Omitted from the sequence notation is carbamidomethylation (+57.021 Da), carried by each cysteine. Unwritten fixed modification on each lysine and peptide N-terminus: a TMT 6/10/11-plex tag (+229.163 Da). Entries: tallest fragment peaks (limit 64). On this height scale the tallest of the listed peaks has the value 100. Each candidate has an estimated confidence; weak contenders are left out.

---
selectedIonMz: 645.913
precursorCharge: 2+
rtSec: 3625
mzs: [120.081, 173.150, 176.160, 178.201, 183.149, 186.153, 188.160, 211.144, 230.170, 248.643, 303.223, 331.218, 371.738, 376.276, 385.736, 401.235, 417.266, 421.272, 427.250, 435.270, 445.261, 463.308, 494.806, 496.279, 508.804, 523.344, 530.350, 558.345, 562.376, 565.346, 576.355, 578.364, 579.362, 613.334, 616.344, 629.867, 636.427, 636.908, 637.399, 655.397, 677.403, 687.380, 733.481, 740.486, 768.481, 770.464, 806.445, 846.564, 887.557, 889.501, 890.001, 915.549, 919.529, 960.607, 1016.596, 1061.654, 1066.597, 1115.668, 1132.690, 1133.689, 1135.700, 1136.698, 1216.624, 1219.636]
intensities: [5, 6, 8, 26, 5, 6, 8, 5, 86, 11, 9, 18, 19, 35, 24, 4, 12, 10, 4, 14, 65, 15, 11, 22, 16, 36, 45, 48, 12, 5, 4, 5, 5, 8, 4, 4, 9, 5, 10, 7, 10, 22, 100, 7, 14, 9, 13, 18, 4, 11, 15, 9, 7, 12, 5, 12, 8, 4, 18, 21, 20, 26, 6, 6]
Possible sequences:
- TNLPIFK, probability 99%
Chemical formula: C56[13C]8H105N11[15N]2O14
Calculated monoisotopic mass: 1289.8113 Da
Matched intensity: 55%
Cleavages seen: 6 of 6
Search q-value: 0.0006
Precursor neutral mass: 1289.811 Da
Residues whose order the peaks leave open: none
Interpreted peaks: 120.08 = imm. F; 183.15 = int LP-CO; 211.14 = int LP; 230.17 = whole tag; 303.22 = a1+; 331.22 = b1+; 376.28 = y1+; 417.27 = a2+; 427.25 = b2-H2O+; 445.26 = b2+; 523.34 = y2+; 530.35 = a3+; 558.35 = b3+; 636.43 = y3+; 636.91 = parent-H2O++; 637.40 = parent-NH3++; 655.40 = b4+; 733.48 = y4+; 740.49 = a5+; 768.48 = b5+; 846.56 = y5+; 887.56 = a6+; 915.55 = b6+; 960.61 = y6+

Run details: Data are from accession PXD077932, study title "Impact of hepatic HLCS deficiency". Sampled organism(s): Mus musculus. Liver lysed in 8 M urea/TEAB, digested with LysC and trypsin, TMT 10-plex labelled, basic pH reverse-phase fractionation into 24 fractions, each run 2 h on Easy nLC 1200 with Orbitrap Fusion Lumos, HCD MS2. Conditions of this sample: run type: fraction series; material: liver; genotype: Hlcs floxed; time: 24 h fasted; tmt mix: eGFP-injected control and iCre-injected Hlcs liver knockout; fraction: 12. The proteins had been digested by trypsin. Acquisition: HCD on Orbitrap Fusion Lumos.